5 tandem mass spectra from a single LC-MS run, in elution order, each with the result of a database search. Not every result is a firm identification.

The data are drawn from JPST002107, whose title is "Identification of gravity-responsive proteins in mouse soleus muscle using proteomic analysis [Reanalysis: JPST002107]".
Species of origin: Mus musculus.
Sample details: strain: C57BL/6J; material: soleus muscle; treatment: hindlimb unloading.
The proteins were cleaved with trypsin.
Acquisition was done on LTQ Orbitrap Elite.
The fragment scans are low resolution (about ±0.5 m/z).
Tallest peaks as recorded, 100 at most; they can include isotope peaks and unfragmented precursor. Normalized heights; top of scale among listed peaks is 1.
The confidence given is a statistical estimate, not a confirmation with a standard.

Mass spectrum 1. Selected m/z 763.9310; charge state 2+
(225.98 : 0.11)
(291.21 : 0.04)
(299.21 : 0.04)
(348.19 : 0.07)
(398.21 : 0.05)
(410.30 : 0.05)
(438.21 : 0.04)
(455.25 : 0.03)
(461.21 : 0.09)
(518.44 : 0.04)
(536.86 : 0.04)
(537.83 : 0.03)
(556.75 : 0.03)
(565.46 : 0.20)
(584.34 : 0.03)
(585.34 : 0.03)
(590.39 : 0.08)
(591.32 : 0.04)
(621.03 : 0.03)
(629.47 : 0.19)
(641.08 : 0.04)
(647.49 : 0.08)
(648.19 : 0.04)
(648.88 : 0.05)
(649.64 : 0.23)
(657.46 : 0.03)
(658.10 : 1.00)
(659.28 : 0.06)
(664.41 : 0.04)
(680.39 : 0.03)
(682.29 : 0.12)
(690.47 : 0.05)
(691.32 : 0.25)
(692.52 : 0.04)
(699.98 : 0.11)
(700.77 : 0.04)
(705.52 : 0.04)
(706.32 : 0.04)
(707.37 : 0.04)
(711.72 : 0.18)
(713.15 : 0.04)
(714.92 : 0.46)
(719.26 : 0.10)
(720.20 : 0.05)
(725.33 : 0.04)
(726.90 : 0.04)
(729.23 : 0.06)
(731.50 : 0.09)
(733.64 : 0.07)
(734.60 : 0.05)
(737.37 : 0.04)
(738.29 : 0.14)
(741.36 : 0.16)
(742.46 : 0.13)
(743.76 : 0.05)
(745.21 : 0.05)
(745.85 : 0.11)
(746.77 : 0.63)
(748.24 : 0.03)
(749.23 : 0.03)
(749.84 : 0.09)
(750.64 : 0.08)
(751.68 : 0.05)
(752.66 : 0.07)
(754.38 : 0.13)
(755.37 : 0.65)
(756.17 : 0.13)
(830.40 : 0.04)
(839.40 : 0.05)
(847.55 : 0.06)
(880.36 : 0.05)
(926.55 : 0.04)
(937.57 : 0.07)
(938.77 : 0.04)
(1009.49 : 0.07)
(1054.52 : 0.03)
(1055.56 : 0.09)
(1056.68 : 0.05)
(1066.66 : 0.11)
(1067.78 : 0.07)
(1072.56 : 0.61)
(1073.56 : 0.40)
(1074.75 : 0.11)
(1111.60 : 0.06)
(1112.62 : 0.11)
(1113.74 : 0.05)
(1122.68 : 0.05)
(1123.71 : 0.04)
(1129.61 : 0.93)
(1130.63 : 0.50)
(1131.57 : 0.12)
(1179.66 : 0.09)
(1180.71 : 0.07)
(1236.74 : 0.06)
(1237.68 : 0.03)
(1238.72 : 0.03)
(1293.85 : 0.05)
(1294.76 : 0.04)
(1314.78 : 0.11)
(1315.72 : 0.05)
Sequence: VLGK[+57.0215]PKQEELNSK, possible; VLGKPK[+57.0215]QEELNSK, unlikely
Fragment annotation for the first candidate: 348.19 -> y3; 438.21 -> b4-NH3; 455.25 -> b4; 461.21 -> y4; 590.39 -> y5; 629.47 -> y10 2+; 647.49 -> b11 2+; 658.10 -> y11 2+; 680.39 -> b6; 719.26 -> y6; 720.20 -> y6 isotope; 830.40 -> y7-NH3; 847.55 -> y7; 937.57 -> b8; 938.77 -> b8 isotope; 1054.52 -> y9-H2O; 1055.56 -> y9-NH3; 1056.68 -> y9-NH3 isotope; 1066.66 -> b9; 1067.78 -> b9 isotope; 1072.56 -> y9; 1073.56 -> y9 isotope; 1179.66 -> b10; 1180.71 -> b10 isotope; 1293.85 -> b11; 1294.76 -> b11 isotope; 1314.78 -> y11; 1315.72 -> y11 isotope

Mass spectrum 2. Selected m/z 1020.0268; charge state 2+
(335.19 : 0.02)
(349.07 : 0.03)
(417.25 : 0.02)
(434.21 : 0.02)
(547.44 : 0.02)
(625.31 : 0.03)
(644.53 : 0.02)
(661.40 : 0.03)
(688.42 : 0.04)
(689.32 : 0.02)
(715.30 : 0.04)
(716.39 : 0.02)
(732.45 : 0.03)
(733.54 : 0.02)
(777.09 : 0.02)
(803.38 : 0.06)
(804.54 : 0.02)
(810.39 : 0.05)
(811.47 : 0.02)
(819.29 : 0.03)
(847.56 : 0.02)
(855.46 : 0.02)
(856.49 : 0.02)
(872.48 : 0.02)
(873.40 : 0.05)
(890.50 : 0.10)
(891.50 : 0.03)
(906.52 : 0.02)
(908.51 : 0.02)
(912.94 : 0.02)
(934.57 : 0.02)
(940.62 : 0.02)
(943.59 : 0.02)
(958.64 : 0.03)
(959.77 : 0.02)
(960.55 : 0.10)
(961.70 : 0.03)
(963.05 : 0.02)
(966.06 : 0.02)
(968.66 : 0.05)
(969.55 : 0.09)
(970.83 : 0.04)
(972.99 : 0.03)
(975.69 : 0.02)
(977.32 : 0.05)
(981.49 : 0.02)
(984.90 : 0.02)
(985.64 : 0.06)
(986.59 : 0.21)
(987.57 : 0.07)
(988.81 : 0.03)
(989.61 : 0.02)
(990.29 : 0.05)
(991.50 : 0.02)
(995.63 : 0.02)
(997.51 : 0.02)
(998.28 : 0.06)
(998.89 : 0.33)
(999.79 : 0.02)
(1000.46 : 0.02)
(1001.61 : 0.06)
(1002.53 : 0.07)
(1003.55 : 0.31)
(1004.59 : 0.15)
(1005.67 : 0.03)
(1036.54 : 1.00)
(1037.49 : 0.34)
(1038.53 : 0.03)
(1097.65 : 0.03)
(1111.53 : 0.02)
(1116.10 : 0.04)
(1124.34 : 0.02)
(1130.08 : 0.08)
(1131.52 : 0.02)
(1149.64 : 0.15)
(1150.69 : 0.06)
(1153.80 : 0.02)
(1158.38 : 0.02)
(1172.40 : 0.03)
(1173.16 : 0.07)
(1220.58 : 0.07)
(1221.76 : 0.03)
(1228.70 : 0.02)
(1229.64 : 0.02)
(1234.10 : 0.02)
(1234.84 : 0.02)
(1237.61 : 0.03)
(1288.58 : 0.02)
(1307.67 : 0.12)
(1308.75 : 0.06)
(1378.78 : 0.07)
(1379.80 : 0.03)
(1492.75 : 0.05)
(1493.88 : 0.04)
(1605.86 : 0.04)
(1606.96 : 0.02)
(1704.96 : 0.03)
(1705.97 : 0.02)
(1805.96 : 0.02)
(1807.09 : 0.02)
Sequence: YK[+43.0058]VLNASAIPEGQYIDSK, possible; [+43.0058]-YKVLNASAIPEGQYIDSK, possible
Source protein: Myosin-2 (Myh2, G3UW82)
Fragment annotation for the first candidate: 349.07 -> y3; 417.25 -> b3-NH3; 625.31 -> y5; 661.40 -> b5; 732.45 -> b6; 733.54 -> b6 isotope; 810.39 -> y7; 811.47 -> y7 isotope; 872.48 -> b8-H2O; 873.40 -> b8-NH3; 890.50 -> b8; 891.50 -> b8 isotope; 985.64 -> b9-H2O; 986.59 -> b9-NH3; 987.57 -> b9-NH3 isotope; 1003.55 -> b9; 1004.59 -> b9 isotope; 1036.54 -> y9; 1037.49 -> y9 isotope; 1149.64 -> y10; 1150.69 -> y10 isotope; 1220.58 -> y11; 1221.76 -> y11 isotope; 1229.64 -> b11; 1307.67 -> y12; 1308.75 -> y12 isotope; 1378.78 -> y13; 1379.80 -> y13 isotope; 1492.75 -> y14; 1493.88 -> y14 isotope; 1605.86 -> y15; 1606.96 -> y15 isotope; 1704.96 -> y16; 1705.97 -> y16 isotope; 1805.96 -> b16; 1807.09 -> b16 isotope

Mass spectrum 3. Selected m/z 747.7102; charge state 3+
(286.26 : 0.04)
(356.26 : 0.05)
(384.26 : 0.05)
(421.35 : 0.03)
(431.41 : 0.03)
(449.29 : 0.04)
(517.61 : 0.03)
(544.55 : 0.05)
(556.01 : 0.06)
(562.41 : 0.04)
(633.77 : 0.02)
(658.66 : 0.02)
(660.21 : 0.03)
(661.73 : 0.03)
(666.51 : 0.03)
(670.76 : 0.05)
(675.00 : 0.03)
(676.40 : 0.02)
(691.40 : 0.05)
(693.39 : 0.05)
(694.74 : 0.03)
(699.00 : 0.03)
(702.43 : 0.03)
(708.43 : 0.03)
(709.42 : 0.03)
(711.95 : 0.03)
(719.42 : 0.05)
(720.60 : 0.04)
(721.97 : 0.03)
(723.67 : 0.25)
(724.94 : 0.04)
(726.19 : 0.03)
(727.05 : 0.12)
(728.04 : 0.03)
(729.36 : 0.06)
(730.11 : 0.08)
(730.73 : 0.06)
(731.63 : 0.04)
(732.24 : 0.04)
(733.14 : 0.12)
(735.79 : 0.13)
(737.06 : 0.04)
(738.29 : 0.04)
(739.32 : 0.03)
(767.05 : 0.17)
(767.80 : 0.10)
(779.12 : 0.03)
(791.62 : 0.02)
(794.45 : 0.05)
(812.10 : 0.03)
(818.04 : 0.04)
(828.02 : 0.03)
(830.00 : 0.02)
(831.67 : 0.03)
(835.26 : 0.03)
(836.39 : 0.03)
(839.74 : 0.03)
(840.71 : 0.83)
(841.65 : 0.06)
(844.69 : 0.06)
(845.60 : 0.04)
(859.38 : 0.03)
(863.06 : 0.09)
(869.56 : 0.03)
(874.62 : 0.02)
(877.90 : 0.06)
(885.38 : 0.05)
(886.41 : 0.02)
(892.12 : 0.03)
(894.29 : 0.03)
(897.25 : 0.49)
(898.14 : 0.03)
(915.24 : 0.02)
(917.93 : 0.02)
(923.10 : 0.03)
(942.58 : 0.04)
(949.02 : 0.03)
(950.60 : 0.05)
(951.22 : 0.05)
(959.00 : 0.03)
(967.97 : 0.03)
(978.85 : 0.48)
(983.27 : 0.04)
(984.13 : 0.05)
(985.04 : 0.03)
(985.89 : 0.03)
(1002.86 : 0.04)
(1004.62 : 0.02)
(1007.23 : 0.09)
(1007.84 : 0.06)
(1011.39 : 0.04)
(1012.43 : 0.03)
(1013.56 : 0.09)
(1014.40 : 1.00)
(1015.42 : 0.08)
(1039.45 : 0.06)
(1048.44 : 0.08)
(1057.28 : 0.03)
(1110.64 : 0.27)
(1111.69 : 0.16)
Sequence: TLAYLFSGAAAAAEAE[+57.0215]SGGGGGKK, unlikely; TLAYLFSGAAAAAEAESGGGGGK[+57.0215]K, unlikely; TLAYLFSGAAAAAE[+57.0215]AESGGGGGKK, unlikely
Fragment annotation for the first candidate: 286.26 -> b3; 449.29 -> b4; 562.41 -> b5; 709.42 -> b6; 723.67 -> y17 2+; 767.05 -> y18 2+; 840.71 -> y19 2+; 897.25 -> y20 2+; 978.85 -> y21 2+; 1014.40 -> y22 2+

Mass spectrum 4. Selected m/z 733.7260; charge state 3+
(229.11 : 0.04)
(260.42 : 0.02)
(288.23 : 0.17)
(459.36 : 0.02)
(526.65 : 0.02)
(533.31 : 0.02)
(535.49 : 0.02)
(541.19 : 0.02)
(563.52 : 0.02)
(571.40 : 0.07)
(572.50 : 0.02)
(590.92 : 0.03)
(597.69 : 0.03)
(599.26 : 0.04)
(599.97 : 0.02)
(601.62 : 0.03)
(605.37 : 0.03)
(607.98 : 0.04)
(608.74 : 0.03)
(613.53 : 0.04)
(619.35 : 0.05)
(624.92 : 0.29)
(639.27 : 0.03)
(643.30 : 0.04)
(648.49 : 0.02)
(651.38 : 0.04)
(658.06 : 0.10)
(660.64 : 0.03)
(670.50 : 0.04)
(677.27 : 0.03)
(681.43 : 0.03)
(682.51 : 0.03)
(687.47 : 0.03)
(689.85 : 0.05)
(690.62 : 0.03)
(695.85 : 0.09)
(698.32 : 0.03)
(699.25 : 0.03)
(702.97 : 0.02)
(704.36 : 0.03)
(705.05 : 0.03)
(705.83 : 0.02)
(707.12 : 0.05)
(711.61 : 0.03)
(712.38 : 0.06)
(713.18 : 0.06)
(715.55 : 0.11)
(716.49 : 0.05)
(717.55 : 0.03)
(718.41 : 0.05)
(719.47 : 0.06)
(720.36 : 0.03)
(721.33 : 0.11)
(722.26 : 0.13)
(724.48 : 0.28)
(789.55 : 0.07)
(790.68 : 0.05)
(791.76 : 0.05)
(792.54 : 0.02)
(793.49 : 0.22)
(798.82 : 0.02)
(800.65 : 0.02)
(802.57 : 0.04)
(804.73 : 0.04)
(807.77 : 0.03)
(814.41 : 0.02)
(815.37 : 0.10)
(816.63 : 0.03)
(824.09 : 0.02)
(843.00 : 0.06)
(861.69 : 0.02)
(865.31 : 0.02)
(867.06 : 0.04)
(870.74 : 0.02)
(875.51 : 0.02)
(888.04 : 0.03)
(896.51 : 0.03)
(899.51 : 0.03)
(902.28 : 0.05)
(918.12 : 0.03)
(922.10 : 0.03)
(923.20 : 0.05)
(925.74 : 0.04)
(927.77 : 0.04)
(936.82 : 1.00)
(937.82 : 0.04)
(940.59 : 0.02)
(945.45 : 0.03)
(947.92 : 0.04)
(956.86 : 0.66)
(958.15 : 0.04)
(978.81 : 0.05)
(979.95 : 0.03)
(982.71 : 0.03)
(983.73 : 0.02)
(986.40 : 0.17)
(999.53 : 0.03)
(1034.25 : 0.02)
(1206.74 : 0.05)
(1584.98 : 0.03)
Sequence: DIVPGDIVEVAVGDKVPADIR and a sodium ion in place of a proton (+21.982 Da), position not fixed by the fragments, unlikely; DIVPGDIVEVAVGDKVPADLR and a sodium ion in place of a proton (+21.982 Da), position not fixed by the fragments, unlikely
Fragment annotation for the first candidate: 229.11 -> b2; 288.23 -> y2; 571.40 -> y5; 572.50 -> y5 isotope; 624.92 -> y18 3+; 658.06 -> y19 3+; 670.50 -> y6; 695.85 -> y13 2+; 815.37 -> b16 2+; 888.04 -> y17 2+; 936.82 -> y18 2+; 956.86 -> b19 2+; 986.40 -> y19 2+

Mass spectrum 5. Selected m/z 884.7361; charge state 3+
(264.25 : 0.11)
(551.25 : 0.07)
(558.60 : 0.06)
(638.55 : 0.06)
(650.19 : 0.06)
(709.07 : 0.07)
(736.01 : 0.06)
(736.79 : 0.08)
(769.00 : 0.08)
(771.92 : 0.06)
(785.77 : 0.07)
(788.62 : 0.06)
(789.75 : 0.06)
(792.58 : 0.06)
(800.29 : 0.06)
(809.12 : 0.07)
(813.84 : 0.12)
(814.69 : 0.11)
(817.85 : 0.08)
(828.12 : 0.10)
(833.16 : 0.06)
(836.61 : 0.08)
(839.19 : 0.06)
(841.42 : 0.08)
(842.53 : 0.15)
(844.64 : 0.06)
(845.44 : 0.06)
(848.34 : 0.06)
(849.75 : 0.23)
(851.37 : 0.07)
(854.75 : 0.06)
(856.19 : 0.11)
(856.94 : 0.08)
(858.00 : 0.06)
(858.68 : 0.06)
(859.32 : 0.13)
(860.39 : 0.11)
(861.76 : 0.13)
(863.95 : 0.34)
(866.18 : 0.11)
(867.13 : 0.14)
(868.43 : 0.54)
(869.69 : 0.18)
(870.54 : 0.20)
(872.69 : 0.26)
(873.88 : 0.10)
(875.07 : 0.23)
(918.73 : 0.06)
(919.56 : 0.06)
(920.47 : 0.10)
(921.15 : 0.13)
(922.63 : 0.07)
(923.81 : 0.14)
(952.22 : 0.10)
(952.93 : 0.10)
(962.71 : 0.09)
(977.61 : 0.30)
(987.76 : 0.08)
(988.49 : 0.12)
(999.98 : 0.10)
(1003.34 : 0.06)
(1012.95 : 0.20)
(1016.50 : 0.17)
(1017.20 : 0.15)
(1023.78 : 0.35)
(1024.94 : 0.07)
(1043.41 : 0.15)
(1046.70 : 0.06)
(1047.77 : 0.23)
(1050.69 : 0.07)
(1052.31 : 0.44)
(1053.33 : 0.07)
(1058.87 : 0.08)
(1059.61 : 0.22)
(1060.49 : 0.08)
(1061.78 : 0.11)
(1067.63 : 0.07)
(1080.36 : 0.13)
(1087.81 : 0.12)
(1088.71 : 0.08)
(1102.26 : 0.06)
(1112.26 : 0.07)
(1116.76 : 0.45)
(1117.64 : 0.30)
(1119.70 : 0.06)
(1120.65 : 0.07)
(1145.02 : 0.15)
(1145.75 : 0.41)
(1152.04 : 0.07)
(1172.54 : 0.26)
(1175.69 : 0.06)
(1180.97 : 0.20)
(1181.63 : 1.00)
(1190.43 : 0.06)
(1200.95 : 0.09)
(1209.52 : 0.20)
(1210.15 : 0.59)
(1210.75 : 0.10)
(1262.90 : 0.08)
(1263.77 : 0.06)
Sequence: AYEDAAEEFHPYIPFFATFD[+57.0215]SK, possible; AYEDAAEEFHPYIPFFATFDSK[+57.0215], unlikely
Fragment annotation for the first candidate: 769.00 -> b13 2+; 813.84 -> y13 2+; 952.22 -> y15 2+; 999.98 -> b17 2+; 1016.50 -> y16 2+; 1050.69 -> b18 2+; 1052.31 -> y17 2+; 1087.81 -> y18 2+; 1116.76 -> y9; 1117.64 -> y9 isotope; 1145.02 -> y19 2+; 1209.52 -> y20 2+